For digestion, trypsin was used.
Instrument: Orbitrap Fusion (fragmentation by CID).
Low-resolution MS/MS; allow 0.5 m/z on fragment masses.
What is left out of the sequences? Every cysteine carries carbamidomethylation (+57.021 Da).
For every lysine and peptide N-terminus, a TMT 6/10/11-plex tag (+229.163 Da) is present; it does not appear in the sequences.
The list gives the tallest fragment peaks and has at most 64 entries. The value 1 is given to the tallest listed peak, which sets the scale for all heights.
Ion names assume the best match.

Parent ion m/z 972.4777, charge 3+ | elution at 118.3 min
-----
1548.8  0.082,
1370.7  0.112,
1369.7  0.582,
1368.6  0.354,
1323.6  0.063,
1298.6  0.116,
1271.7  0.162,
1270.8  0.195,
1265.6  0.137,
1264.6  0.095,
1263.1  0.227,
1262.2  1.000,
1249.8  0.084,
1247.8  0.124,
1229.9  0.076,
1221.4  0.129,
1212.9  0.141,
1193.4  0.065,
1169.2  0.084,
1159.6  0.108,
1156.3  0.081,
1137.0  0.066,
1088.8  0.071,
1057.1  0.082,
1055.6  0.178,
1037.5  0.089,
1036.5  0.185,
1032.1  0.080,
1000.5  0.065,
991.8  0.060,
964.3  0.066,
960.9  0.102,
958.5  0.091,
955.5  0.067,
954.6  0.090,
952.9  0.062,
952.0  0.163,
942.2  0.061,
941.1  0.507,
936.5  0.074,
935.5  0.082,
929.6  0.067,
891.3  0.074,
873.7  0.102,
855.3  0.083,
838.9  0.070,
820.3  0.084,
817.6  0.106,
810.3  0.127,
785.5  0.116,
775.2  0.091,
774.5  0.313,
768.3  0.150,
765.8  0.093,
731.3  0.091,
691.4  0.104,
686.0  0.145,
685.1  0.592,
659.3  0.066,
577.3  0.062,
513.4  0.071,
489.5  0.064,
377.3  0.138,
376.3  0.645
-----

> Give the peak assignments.
* 376.3 = y1+ +K
* 691.4 = y4+ +DTV
* 820.3 = y5+ +E
* 935.5 = y6+ +D
* 1036.5 = y7+ +T
* 1264.6 = y9+ +EV
* 774.5 = y12++ +PSV
* 810.3 = y13++ +A
* 1156.3 = y19++
* 1212.9 = y20++ +L
* 768.3 = b4+
* 855.3 = b5+ +S
* 1368.6 = b10+
* 685.1 = b10++
* 1221.4 = b20++
* 1270.8 = b21++ +V
* 817.6 = b13-H2O++
* 577.3 = a3+
* 377.3 = y1+ M+1

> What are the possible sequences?
DM[Oxidation]LYSAQDQAPSVEVTDEDTVK
P(correct): 99%
Other possibilities: n/a

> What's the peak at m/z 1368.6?
Ion: b10+. m/z: 1368.6. Corresponds to the first 10 residues (DMLYSAQDQA), charge 1+.

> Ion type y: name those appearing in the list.
y1, y4, y5, y6, y7, y9, y12, y13, y19 and y20.

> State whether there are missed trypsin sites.
Zero missed sites.